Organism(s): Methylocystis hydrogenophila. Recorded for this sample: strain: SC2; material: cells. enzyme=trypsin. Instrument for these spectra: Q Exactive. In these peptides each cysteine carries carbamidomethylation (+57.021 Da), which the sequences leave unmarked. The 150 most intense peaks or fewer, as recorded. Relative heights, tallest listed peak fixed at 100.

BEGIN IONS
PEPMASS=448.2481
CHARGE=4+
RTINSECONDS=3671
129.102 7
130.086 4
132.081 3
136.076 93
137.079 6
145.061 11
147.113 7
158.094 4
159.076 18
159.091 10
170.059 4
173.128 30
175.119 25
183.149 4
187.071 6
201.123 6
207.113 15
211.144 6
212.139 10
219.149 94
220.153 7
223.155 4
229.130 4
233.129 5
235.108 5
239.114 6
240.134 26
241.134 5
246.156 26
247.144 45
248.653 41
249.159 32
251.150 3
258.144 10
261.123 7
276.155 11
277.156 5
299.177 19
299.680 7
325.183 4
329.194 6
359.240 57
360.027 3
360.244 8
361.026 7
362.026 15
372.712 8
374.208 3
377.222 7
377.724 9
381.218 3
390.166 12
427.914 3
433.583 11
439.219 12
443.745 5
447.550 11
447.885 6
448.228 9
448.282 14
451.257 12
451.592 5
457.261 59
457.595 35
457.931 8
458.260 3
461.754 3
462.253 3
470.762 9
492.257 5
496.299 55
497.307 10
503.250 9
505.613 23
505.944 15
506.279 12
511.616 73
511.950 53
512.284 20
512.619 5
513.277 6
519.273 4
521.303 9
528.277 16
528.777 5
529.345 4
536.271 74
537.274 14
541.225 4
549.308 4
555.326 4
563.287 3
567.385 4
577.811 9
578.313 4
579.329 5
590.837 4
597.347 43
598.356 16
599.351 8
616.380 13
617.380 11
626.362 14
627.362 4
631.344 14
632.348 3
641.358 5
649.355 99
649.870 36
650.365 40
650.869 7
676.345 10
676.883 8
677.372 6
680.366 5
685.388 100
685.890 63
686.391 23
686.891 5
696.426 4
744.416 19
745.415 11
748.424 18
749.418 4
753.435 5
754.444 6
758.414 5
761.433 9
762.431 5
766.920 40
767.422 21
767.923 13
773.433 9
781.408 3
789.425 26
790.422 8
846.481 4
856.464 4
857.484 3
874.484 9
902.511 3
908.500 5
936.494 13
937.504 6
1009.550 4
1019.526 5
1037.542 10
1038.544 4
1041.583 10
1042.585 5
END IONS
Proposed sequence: GSLYATRPSLFTHIAR
Confidence in the match: 99%
Modifications: none | Formula: C81H128N24O22 | Mass error: -0.1 ppm | Matched intensity: 54% | Backbone bonds with an ion: 12 of 15 | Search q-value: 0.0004 | Precursor neutral mass: 1788.963 Da | Residues the ladder does not order: G1-S2, P8-L10
Matched peaks: 136.076 [imm(Y)], 137.079 [imm(Y) isotope], 145.061 [b2+], 158.094 [y1-NH3+], 173.128 [SL-CO internal], 175.119 [y1+], 201.123 [SL internal], 207.113 [YA-CO internal], 223.155 [HI-CO internal], 229.130 [y2-NH3+], 235.108 [YA internal], 239.114 [TH internal], 240.134 [b3-H2O+], 246.156 [y2+], 248.653 [y4++], 249.159 [LY-CO internal], 251.150 [HI internal], 258.144 [b3+], 277.156 [LY internal], 299.177 [y5++], 299.680 [y5++ isotope], 329.194 [ATR internal], 359.240 [y3+], 360.244 [y3+ isotope], 372.712 [y6++], 433.583 [y11+++], 443.745 [precursor-H2O++++], 457.261 [y12+++], 457.595 [y12+++ isotope], 457.931 [y12+++ 2nd isotope], 492.257 [YATR internal], 496.299 [y4+], 497.307 [y4+ isotope], 511.616 [y13+++], 511.950 [y13+++ isotope], 512.284 [y13+++ 2nd isotope], 512.619 [y13+++ 3rd isotope], 549.308 [y14+++], 590.837 [y10-NH3++], 597.347 [y5+], 598.356 [y5+ isotope], 599.351 [y10++], 641.358 [y11-NH3++], 649.870 [y11++], 685.388 [y12++], 685.890 [y12++ isotope], 686.391 [y12++ 2nd isotope], 686.891 [y12++ 3rd isotope], 744.416 [y6+], 745.415 [y6+ isotope], 758.414 [y13-NH3++], 766.920 [y13++], 767.422 [y13++ isotope], 767.923 [y13++ 2nd isotope], 1041.583 [y9+], 1042.585 [y9+ isotope]